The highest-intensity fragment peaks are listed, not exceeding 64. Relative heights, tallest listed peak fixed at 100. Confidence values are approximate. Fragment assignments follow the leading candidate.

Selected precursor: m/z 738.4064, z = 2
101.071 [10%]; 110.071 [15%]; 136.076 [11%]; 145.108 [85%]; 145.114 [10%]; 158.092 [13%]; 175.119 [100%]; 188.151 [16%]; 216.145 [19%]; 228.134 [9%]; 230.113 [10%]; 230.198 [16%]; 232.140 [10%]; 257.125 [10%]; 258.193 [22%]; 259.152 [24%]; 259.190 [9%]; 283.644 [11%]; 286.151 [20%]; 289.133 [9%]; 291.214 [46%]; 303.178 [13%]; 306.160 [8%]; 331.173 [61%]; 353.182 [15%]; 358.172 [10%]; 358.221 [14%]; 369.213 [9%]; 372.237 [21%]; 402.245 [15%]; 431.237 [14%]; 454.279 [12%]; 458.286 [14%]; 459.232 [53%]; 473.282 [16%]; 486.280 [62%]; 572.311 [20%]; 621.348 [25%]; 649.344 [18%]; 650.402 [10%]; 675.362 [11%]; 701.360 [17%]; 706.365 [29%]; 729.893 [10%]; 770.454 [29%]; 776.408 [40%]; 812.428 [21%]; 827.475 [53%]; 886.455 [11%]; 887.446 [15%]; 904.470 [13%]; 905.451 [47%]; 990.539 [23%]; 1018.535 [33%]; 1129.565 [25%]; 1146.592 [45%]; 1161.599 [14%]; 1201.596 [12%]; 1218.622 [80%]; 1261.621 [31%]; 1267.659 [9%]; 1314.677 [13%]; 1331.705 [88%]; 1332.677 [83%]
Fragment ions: imm Q = 101.071, imm Y = 136.076, cleaved tag = 145.108, y1-17 = 158.092, y1 = 175.119, a1 = 230.198, b1 = 258.193, y2-17 = 286.151, y2 = 303.178, internal-PTVA = 369.213, b3 = 372.237, y3 = 402.245, a4 = 458.286, y4 = 473.282, b4 = 486.280, a5 = 621.348, b5 = 649.344, b6 = 706.365, parent-17(2+) = 729.893, y7 = 770.454, y8 = 827.475, b8-18 = 886.455, b8-17 = 887.446, b8 = 904.470, y9 = 990.539, y11 = 1161.599, y12-17 = 1201.596, y12 = 1218.622
Peptide: [iTRAQ4plex]-LGGNYGPTVAVQR, secure
Modifications: an iTRAQ 4-plex tag on the N-terminus | Molecular formula: C62[13C]3H106N19[15N]O19 | Calculated monoisotopic mass: 1474.8014 Da | Precursor error: -2.1 ppm | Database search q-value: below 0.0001 | From protein: Branched-chain-amino-acid aminotransferase, mitochondrial (Bcat2, O35855) | Organism: Mus musculus

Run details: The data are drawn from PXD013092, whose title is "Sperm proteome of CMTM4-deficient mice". Sample origin: Mus musculus. The sample: material: sperm; itraq mix: Cmtm4 knockout and wild type. The digest was prepared with trypsin. Acquired on Q Exactive.